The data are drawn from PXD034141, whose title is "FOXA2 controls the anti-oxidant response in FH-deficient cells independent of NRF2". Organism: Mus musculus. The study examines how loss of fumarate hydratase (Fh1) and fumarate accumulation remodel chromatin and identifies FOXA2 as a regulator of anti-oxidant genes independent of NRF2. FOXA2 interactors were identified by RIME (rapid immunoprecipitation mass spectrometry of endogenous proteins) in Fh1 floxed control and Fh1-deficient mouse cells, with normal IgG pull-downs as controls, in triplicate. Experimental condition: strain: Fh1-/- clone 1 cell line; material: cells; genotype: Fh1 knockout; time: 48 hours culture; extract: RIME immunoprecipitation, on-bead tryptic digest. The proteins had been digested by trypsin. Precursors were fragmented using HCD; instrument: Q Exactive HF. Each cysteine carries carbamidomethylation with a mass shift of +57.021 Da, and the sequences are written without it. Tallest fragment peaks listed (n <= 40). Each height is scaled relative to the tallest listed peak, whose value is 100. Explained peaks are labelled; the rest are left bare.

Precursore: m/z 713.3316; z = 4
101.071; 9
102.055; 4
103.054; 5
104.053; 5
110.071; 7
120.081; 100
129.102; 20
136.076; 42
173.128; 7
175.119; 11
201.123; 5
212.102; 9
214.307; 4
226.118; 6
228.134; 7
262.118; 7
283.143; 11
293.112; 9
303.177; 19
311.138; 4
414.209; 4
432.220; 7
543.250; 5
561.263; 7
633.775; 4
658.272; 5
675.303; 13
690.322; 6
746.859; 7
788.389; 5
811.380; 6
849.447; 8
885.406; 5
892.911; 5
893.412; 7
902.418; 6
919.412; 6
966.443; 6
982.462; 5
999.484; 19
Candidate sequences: no reliable match
Neutral mass: 2849.297 Da